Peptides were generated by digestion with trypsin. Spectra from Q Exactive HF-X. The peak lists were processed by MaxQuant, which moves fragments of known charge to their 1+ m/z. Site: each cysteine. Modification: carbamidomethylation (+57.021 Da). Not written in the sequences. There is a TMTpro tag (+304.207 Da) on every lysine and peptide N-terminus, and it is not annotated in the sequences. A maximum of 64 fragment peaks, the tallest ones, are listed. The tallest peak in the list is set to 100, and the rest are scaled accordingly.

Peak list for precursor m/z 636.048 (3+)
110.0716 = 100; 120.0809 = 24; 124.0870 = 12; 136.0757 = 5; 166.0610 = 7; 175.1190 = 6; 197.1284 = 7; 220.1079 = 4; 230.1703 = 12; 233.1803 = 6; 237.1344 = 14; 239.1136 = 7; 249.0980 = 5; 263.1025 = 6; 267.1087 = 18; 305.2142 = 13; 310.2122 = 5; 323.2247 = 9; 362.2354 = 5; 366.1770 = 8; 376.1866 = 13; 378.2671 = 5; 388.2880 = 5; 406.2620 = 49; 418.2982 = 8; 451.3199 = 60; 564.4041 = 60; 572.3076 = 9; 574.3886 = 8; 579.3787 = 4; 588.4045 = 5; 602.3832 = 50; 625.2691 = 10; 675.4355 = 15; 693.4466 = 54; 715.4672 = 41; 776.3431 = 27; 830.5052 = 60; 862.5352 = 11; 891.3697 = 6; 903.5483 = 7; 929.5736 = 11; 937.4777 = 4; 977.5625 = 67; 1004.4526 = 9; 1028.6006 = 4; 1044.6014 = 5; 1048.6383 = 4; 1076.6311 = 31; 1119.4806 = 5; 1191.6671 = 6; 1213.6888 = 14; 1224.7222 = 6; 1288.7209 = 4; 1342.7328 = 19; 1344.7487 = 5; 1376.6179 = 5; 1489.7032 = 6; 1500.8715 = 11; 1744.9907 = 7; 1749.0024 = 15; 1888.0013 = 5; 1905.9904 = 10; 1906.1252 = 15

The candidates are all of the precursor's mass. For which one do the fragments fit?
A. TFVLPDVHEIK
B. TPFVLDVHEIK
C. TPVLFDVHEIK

Choice C, TPVLFDVHEIK.

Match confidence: 0.99
Identified fragments: immonium H 110.0716, immonium F 120.0809, internal PV 197.1284, internal VH 237.1344, internal HE-CO 239.1136, internal HE-H2O 249.0980, internal FD 263.1025, internal HE 267.1087, cleaved tag 305.2142, internal PVL 310.2122, internal VHE 366.1770, internal LFD 376.1866, a1 378.2671, b1 406.2620, y1 451.3199, y2 564.4041, internal PVLFD 572.3076, a3 574.3886, b3 602.3832, y3-H2O 675.4355, y3 693.4466, b4 715.4672, y4 830.5052, b5 862.5352, y5 929.5736, b6 977.5625, y6 1044.6014, a7 1048.6383, b7 1076.6311, y7 1191.6671, b8 1213.6888, b9 1342.7328, y10 1500.8715, prec 1906.1252